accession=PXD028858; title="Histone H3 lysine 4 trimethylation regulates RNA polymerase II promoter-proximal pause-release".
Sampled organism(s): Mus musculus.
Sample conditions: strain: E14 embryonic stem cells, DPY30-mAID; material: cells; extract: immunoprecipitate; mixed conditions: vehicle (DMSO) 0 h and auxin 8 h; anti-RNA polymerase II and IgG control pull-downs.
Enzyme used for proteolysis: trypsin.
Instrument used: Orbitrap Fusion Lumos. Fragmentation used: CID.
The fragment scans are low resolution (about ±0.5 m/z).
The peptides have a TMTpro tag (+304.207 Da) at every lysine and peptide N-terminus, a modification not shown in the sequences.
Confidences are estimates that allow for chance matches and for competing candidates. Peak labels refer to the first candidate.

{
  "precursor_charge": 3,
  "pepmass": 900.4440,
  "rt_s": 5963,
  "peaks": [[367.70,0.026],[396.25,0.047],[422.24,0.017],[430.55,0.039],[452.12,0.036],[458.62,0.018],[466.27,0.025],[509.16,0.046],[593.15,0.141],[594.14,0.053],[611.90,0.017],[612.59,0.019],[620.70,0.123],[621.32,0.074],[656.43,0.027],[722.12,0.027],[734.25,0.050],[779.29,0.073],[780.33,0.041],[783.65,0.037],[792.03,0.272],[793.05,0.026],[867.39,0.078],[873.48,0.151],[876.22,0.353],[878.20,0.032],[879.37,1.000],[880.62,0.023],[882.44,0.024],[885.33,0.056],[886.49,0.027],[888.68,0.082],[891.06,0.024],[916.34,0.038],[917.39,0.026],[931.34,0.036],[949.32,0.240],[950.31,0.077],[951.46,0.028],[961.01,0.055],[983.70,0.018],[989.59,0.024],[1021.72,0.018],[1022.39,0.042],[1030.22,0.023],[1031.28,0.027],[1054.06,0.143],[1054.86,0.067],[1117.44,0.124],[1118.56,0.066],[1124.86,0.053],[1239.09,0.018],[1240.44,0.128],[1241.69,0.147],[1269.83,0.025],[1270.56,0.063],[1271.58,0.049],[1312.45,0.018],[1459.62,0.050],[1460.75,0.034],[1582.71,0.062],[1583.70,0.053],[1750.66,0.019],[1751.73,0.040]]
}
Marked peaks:
593.15  y5
779.29  y7
916.34  y8
1030.22  y9
1240.44  y11
620.70  y11²⁺
656.43  y12²⁺
1582.71  y15
792.03  y15²⁺
1750.66  y17
876.22  y17²⁺
452.12  b1
509.16  b2
734.25  b4
878.20  b6
949.32  b7
1117.44  b9
1459.62  b13
961.01  b17²⁺
989.59  b18²⁺
1054.06  b19²⁺
931.34  b7-H2O
594.14  y5 13C
780.33  y7 13C
917.39  y8 13C
950.31  b7 13C
1118.56  b9 13C
1460.75  b13 13C
1583.70  y15 13C
Plausible peptides:
- M(+15.99)GPQGSAPAPSSAPLNHGEPSSFR, probability 0.99
Modified residues: oxidation on M1; Formula: C109[13C]7H180N32[15N]2O38S; Error: +0.3 ppm; Protein's organism: Mus musculus; Measured neutral mass: 2698.310 Da